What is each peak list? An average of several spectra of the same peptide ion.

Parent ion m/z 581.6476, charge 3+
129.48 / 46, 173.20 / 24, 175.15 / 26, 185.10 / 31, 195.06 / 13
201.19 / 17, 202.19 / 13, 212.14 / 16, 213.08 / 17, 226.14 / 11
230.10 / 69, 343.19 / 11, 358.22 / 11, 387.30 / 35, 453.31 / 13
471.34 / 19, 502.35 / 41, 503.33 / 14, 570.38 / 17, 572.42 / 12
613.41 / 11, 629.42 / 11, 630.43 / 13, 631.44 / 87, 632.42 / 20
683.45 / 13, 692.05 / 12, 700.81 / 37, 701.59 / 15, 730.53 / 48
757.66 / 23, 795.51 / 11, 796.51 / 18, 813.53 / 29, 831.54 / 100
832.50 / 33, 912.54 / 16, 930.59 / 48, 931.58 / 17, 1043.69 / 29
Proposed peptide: DNLGGDKLVTVEDIVR
ID confidence: high
Formula: C74H127N21O27 | Theoretical neutral mass: 1741.9210 Da | Explained intensity: 74% | Cleavages seen: 11 of 15
Annotated peaks: 175.15 is y1 | 387.30 is y3 | 502.35 is y4 | 631.44 is y5 | 730.53 is y6 | 831.54 is y7 | 930.59 is y8 | 1043.69 is y9 | 700.81 is y13^2 | 757.66 is y14^2 | 230.10 is b2 | 343.19 is b3 | 572.42 is b6 | 912.54 is b9 | 613.41 is y5-H2O | 692.05 is y13-H2O^2 | 212.14 is b2-H2O | 213.08 is b2-NH3 | 683.45 is b7-NH3 | 795.51 is b8-H2O | 813.53 is b8 or y7-H2O | 503.33 is y4 iso1 | 632.42 is y5 iso1 | 832.50 is y7 iso1 | 931.58 is y8 iso1

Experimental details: Taxonomy: Zea mays. Fragmentation = HCD. Fragment m/z values are accurate only to about 0.5.